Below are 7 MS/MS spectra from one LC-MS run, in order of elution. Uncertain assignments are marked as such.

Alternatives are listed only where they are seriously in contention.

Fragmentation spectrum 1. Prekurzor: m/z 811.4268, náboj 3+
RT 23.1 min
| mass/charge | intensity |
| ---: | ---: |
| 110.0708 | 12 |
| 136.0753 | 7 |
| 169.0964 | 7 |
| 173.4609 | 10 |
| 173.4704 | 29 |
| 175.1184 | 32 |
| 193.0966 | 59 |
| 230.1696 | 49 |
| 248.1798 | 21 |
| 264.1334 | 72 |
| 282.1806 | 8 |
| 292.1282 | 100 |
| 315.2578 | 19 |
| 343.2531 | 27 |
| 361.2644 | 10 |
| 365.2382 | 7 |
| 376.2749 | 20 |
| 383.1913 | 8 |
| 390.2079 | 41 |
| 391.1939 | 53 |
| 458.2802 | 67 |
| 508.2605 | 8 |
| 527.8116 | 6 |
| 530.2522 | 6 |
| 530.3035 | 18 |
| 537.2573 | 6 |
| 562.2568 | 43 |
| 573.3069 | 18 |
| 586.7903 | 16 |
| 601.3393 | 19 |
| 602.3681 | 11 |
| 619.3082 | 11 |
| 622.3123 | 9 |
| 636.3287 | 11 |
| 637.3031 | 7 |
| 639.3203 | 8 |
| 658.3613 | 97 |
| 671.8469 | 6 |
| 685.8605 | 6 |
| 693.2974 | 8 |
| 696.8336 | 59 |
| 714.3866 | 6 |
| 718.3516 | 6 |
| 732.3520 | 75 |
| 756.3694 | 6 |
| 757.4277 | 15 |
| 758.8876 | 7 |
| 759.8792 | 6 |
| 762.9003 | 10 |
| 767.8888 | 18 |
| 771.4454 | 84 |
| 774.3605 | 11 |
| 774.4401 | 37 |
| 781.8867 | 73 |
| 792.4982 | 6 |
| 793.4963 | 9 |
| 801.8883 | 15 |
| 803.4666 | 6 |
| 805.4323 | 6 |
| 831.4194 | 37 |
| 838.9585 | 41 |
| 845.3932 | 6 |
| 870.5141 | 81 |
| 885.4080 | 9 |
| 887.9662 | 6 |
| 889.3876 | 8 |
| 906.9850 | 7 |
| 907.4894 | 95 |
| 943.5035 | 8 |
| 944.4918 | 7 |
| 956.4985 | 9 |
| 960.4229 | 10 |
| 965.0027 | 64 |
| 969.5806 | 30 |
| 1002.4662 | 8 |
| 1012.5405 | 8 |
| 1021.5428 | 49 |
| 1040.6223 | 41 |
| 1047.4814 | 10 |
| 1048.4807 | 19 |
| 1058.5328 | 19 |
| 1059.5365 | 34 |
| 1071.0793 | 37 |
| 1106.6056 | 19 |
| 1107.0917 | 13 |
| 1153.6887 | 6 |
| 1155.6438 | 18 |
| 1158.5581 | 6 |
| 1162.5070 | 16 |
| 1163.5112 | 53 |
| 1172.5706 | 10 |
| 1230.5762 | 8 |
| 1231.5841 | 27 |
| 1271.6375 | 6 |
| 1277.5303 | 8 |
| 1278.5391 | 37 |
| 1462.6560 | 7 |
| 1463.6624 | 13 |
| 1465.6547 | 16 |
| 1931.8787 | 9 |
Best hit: [TMT6plex]-YAVIDH[Carbamidomethyl]EYDAVVIGAGGAGLR, very low; [TMT6plex]-YAVID[Carbamidomethyl]HEYDAVVIGAGGAGLR, very low; [TMT6plex]-YAVIDHE[Carbamidomethyl]YDAVVIGAGGAGLR, very low
Peaks accounted for under the best match: 175.1184 -> y1; 530.3035 -> y6; 601.3393 -> y7; 658.3613 -> y8; 771.4454 -> y9; 870.5141 -> y10; 969.5806 -> y11; 1040.6223 -> y12; 1155.6438 -> y13; 639.3203 -> b8++; 696.8336 -> b9++; 732.3520 -> b10++; 781.8867 -> b11++; 831.4194 -> b12++; 887.9662 -> b13++; 365.2382 -> a1; 805.4323 -> p-H2O+++; 110.0708 -> imm. H; 136.0753 -> imm. Y; 230.1696 -> tag ion

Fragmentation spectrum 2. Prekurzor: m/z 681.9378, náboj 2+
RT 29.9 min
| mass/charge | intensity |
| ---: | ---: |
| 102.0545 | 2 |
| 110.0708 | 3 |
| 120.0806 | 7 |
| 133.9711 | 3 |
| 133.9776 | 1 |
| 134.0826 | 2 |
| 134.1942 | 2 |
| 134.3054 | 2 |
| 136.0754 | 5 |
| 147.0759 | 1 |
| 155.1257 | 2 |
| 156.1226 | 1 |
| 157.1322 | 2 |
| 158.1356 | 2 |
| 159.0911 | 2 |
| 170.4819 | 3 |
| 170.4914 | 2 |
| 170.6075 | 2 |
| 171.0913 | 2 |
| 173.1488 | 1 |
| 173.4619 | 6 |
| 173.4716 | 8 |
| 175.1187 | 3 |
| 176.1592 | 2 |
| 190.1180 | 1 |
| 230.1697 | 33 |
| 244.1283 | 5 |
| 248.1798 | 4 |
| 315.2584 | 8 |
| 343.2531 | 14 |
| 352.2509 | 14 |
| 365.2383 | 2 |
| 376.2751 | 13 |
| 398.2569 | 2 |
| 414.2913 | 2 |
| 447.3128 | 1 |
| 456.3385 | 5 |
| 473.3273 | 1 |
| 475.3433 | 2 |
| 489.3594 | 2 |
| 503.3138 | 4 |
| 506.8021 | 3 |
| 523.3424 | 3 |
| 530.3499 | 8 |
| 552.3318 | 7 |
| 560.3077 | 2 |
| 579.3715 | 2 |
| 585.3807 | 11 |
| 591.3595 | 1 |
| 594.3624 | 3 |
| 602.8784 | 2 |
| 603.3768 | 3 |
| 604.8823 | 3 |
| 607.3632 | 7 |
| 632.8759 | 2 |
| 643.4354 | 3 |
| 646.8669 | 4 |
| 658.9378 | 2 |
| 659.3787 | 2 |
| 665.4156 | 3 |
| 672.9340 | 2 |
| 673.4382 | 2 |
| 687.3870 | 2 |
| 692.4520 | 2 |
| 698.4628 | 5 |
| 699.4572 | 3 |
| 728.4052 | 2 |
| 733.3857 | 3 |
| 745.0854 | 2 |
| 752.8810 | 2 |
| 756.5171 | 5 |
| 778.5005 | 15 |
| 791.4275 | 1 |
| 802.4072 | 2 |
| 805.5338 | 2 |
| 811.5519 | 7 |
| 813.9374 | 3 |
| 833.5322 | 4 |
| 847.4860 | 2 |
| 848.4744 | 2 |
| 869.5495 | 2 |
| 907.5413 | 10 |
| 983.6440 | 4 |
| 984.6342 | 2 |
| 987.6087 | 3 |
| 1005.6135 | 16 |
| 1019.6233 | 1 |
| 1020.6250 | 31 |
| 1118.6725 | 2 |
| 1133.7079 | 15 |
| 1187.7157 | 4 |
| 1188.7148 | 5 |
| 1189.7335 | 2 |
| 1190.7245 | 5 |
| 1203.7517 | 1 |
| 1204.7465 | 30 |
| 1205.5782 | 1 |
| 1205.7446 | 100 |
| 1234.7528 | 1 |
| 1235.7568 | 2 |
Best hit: [TMT6plex]-ILEIIPGK[TMT6plex] + a sodium ion in place of a proton (+21.982 Da) (site open), high
Protein: Transaldolase (CTHT_0013420, G0S1F6)
Organism: Chaetomium thermophilum
Peaks accounted for: 376.2751 -> y1; 530.3499 -> y3; 643.4354 -> y4; 756.5171 -> y5; 907.5413 -> y6; 1020.6250 -> y7; 343.2531 -> b1; 456.3385 -> b2; 607.3632 -> b3; 833.5322 -> b5; 987.6087 -> b7; 315.2584 -> a1; 579.3715 -> a3; 805.5338 -> a5; 672.9340 -> p-H2O++; 230.1697 -> tag ion; 673.4382 -> p-H2O++ 13C

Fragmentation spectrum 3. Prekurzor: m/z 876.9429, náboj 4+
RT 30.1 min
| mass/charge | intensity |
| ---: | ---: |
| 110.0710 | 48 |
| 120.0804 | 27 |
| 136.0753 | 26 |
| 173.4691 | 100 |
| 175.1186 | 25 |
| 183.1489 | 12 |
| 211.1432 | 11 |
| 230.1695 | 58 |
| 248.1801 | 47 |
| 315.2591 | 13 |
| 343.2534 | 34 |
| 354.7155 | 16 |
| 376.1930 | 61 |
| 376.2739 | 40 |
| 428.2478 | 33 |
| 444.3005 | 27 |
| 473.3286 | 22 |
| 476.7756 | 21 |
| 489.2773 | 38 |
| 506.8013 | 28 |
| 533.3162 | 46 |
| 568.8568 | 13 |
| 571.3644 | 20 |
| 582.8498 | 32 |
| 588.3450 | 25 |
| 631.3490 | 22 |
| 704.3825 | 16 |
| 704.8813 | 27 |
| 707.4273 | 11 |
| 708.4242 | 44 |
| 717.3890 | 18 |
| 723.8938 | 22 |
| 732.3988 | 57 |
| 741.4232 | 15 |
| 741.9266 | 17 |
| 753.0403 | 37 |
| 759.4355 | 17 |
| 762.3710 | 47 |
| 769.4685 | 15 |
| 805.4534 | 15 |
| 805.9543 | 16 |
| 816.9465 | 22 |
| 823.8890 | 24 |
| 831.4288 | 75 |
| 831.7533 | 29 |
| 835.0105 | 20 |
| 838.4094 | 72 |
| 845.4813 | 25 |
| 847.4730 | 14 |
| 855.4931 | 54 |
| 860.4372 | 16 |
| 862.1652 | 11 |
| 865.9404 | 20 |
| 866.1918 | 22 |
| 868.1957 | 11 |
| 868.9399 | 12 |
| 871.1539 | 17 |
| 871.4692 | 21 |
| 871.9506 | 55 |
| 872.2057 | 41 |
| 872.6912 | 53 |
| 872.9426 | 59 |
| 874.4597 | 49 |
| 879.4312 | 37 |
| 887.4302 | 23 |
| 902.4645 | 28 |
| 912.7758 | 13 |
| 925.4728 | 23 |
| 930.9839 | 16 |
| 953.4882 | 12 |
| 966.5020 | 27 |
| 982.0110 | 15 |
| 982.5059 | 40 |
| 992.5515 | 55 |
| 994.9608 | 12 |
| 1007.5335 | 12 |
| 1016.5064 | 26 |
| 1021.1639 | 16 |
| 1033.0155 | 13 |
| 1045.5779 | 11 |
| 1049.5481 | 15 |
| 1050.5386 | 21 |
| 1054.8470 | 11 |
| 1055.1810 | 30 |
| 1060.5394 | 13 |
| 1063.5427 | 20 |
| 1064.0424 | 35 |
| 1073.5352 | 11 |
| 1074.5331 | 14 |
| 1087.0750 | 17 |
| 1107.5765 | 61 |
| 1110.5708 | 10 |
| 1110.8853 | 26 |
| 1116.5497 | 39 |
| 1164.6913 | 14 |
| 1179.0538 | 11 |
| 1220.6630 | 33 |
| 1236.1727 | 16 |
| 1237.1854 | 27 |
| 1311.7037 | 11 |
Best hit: [TMT6plex]-LIDHFPLVVW[Dioxidation]QTGSGTQSNM[Oxidation]NANEVISNR, high
Calculated mass: 3503.7306 Da
Mass error: +3.4 ppm
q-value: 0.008
Protein: fumarate hydratase (CTHT_0012530, G0S168)
Organism: Chaetomium thermophilum
Peaks accounted for: 175.1186 -> y1; 376.1930 -> y3; 489.2773 -> y4; 588.3450 -> y5; 717.3890 -> y6; 831.4288 -> y7; 902.4645 -> y8; 1016.5064 -> y9; 1054.8470 -> y28+++; 343.2534 -> b1; 571.3644 -> b3; 708.4242 -> b4; 354.7155 -> b4++; 855.4931 -> b5; 428.2478 -> b5++; 476.7756 -> b6++; 533.3162 -> b7++; 1164.6913 -> b8; 582.8498 -> b8++; 741.4232 -> b10++; 805.4534 -> b11++; 315.2591 -> a1; 872.6912 -> p-NH3++++; 110.0710 -> imm. H; 120.0804 -> imm. F; 230.1695 -> tag ion; 741.9266 -> b10++ 13C; 805.9543 -> b11++ 13C; 872.9426 -> p-NH3++++ 13C; 1055.1810 -> y28+++ 13C

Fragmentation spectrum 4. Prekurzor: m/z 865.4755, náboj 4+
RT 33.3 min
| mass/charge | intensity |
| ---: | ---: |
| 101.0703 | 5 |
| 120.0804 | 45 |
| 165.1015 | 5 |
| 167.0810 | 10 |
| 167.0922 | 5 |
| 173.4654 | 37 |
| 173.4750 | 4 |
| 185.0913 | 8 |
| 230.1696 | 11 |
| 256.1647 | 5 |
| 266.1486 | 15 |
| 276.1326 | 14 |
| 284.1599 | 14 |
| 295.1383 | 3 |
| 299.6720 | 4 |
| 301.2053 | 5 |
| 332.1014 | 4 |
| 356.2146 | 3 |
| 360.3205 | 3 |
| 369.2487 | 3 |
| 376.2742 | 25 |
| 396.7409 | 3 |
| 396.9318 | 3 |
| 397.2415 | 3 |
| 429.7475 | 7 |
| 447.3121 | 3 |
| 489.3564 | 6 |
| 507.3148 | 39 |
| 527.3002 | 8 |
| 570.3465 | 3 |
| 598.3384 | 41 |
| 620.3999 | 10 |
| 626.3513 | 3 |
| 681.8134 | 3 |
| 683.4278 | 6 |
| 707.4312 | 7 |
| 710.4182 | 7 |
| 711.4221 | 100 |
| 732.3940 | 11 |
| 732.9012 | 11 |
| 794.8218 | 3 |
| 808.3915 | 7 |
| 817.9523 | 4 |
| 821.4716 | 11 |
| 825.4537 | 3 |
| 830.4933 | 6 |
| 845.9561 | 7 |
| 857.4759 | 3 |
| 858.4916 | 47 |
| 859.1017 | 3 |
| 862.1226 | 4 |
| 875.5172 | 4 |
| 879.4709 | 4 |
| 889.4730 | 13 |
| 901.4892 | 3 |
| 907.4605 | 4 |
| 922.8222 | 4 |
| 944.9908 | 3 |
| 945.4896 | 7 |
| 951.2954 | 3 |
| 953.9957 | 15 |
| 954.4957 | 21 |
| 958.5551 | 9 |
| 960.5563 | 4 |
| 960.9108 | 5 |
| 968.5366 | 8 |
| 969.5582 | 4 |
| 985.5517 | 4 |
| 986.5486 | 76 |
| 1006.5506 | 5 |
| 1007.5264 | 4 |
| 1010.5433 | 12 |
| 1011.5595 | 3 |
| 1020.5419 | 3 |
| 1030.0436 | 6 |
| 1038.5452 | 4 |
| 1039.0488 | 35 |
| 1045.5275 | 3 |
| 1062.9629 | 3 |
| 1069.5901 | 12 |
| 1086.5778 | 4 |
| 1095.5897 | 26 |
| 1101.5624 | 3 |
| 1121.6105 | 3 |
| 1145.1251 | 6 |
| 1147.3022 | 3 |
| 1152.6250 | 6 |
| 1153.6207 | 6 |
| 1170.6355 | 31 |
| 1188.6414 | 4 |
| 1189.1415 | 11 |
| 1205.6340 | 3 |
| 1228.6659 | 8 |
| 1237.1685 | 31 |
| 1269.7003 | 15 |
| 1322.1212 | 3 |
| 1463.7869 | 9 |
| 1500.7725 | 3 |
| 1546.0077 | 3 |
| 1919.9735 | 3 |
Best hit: [TMT6plex]-APEALFQPSVLGLESGGIH[Carbamidomethyl]VTTFNSIMK[TMT6plex], moderate
Peaks accounted for: 376.2742 -> y1; 507.3148 -> y2; 620.3999 -> y3; 707.4312 -> y4; 821.4716 -> y5; 968.5366 -> y6; 1069.5901 -> y7; 1463.7869 -> y10; 732.3940 -> y10++; 845.9561 -> y13++; 889.4730 -> y14++; 953.9957 -> y15++; 1010.5433 -> y16++; 1039.0488 -> y17++; 1188.6414 -> y20++; 1237.1685 -> y21++; 301.2053 -> b1; 527.3002 -> b3; 598.3384 -> b4; 711.4221 -> b5; 858.4916 -> b6; 986.5486 -> b7; 1170.6355 -> b9; 1269.7003 -> b10; 1095.5897 -> b19++; 1145.1251 -> b20++; 626.3513 -> y9-H2O++; 944.9908 -> y15-H2O++; 945.4896 -> y15-NH3++; 1030.0436 -> y17-H2O++; 1228.6659 -> y21-NH3++; 1152.6250 -> b9-H2O; 1086.5778 -> b19-H2O++; 570.3465 -> a4; 683.4278 -> a5; 830.4933 -> a6; 958.5551 -> a7; 1153.6207 -> p+++; 167.0810 -> internal PS-H2O; 185.0913 -> internal PS; 266.1486 -> internal PSV-H2O; 276.1326 -> internal FQ; 284.1599 -> internal PSV; 397.2415 -> internal PSVL; 101.0703 -> imm. Q; 120.0804 -> imm. F; 230.1696 -> tag ion; 732.9012 -> y10++ 13C; 954.4957 -> y15++ 13C

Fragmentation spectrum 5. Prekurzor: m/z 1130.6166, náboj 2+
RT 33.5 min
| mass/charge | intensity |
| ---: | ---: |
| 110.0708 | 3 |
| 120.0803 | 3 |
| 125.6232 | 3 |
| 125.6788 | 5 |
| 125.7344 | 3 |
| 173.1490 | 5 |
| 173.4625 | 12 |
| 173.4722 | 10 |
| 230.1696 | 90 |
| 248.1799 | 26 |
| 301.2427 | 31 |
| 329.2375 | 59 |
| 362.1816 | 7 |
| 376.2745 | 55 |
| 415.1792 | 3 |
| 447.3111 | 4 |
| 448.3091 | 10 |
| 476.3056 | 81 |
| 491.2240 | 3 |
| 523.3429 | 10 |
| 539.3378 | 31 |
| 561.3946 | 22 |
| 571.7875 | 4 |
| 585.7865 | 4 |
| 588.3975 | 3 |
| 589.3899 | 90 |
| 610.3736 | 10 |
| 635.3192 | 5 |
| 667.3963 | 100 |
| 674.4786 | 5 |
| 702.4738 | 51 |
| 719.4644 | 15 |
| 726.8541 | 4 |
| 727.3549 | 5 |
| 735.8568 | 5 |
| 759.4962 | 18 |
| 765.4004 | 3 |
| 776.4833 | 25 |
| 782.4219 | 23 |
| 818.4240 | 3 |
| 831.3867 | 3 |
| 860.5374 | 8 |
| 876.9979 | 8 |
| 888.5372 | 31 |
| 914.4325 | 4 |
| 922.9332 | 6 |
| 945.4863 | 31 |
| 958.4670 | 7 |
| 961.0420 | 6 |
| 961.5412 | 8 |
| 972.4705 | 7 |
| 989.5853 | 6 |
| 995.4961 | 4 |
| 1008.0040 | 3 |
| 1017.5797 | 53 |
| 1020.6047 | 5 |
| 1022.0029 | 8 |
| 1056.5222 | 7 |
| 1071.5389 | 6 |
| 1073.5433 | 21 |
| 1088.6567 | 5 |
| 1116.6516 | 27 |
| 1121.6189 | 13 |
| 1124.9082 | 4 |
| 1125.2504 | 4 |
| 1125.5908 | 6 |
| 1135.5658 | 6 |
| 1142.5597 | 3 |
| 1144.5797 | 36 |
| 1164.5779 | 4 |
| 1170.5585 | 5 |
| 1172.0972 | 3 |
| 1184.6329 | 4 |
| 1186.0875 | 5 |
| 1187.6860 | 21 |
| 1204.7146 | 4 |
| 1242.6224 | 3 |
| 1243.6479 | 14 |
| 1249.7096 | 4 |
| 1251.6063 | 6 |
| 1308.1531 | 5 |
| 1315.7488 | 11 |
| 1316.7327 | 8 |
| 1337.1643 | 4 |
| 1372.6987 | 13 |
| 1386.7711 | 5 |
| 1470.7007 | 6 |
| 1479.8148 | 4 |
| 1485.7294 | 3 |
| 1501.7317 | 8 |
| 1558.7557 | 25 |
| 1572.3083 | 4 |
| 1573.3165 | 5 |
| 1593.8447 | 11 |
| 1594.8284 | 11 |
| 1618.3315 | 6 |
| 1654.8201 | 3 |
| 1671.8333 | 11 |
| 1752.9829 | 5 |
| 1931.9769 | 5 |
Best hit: [TMT6plex]-VFILGEEVAQYN[Deamidated]GAYK[TMT6plex], very high
Calculated mass: 2259.2193 Da
Mass error: -0.3 ppm
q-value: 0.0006
Protein: Pyruvate dehydrogenase E1 component subunit beta, mitochondrial (CTHT_0006350, G0RYE0)
Organism: Chaetomium thermophilum
Peaks accounted for: 376.2745 -> y1; 539.3378 -> y2; 610.3736 -> y3; 667.3963 -> y4; 782.4219 -> y5; 945.4863 -> y6; 1073.5433 -> y7; 1144.5797 -> y8; 1243.6479 -> y9; 1372.6987 -> y10; 1501.7317 -> y11; 1558.7557 -> y12; 1671.8333 -> y13; 1931.9769 -> y15; 329.2375 -> b1; 476.3056 -> b2; 589.3899 -> b3; 702.4738 -> b4; 759.4962 -> b5; 888.5372 -> b6; 1017.5797 -> b7; 1116.6516 -> b8; 1187.6860 -> b9; 1315.7488 -> b10; 1593.8447 -> b12; 765.4004 -> y5-NH3; 1056.5222 -> y7-NH3; 1654.8201 -> y13-NH3; 301.2427 -> a1; 448.3091 -> a2; 561.3946 -> a3; 674.4786 -> a4; 860.5374 -> a6; 989.5853 -> a7; 1088.6567 -> a8; 1121.6189 -> p-H2O++; 415.1792 -> internal GEEV; 120.0803 -> imm. F; 230.1696 -> tag ion

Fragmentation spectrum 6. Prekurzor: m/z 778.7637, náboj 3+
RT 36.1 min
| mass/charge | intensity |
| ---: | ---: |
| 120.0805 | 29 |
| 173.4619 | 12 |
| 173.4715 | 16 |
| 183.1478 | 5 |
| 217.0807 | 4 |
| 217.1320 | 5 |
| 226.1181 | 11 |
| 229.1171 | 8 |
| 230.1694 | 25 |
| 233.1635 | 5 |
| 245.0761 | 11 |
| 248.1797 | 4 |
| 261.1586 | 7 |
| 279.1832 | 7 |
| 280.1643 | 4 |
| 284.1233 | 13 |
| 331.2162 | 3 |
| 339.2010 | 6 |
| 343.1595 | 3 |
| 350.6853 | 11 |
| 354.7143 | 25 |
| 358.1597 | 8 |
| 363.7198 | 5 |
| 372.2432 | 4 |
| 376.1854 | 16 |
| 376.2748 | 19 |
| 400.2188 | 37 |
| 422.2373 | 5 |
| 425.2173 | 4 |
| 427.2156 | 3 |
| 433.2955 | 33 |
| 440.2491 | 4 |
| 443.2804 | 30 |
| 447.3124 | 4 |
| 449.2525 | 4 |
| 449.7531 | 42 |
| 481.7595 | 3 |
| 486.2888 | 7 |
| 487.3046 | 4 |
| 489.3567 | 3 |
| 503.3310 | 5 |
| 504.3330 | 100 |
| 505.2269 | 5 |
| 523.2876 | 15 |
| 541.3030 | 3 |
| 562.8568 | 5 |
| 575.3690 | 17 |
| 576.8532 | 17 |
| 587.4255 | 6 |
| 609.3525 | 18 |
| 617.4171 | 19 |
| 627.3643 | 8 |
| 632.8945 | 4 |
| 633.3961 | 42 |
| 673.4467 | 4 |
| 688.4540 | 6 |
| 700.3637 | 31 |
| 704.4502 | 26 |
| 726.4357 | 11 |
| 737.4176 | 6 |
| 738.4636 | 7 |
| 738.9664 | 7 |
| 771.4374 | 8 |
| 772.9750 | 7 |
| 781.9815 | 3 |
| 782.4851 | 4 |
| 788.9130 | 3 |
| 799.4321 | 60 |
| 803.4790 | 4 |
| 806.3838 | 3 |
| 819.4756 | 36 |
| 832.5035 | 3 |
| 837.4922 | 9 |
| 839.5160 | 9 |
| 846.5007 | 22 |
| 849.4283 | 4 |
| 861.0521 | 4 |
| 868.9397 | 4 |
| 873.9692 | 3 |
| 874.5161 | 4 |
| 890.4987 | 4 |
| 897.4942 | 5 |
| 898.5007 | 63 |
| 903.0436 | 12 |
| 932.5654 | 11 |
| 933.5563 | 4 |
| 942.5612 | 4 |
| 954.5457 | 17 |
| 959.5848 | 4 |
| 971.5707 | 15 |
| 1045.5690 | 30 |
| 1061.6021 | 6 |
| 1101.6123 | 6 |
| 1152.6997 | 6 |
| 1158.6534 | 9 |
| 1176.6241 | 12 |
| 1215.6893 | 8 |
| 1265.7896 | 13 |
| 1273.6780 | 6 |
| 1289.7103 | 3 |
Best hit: not identified

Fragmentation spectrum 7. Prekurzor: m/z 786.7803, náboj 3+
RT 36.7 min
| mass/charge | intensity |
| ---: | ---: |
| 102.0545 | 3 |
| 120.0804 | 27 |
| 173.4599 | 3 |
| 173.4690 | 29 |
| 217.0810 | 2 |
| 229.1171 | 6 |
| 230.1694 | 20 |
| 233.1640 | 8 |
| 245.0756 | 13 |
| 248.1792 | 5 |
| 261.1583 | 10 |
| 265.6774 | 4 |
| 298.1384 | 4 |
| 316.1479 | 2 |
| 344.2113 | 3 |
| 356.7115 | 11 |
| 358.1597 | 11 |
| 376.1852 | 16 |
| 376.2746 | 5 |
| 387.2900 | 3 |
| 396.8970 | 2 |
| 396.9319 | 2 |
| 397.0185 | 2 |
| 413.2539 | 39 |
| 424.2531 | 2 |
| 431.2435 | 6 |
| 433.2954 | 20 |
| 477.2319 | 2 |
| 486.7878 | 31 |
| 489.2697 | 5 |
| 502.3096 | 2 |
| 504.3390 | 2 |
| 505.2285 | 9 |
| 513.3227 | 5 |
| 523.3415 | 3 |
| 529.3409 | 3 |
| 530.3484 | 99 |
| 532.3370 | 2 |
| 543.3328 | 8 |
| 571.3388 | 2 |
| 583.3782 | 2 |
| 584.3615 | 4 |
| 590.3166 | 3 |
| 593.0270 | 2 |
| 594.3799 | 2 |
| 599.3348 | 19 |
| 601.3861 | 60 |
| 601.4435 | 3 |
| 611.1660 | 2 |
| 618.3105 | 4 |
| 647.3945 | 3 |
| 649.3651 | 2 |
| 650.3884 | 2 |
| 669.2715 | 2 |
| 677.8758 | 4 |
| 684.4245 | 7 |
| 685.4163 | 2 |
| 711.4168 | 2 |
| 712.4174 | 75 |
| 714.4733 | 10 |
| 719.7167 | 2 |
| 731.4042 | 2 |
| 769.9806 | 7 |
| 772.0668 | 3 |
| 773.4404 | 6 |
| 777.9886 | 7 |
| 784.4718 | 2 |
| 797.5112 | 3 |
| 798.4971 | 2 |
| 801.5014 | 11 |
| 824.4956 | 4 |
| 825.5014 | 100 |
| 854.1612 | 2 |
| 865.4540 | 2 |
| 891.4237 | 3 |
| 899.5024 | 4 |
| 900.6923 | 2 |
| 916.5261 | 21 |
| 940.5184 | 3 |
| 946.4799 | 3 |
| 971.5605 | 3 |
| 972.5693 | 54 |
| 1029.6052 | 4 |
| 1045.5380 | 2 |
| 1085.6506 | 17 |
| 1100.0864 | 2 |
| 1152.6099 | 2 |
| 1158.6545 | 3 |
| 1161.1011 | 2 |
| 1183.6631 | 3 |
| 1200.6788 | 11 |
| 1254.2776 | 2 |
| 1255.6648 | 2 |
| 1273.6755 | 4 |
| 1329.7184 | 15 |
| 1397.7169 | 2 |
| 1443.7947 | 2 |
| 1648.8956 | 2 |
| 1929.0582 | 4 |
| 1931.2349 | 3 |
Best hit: unknown

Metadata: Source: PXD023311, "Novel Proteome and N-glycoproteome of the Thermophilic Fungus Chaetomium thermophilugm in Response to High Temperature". The sample material stems from Thermochaetoides thermophila. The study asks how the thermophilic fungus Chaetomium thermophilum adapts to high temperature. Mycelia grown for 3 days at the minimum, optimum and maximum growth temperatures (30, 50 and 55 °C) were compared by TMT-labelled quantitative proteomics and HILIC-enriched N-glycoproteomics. Recorded for this sample: strain: CGMCC 3.17990; material: mycelium; medium: CCM medium; time: 3 days growth; temperature: 30, 50 and 55 °C mixed in one TMT set; fraction: 1. Protein digestion was performed with trypsin. Setup: Q Exactive Plus, HCD.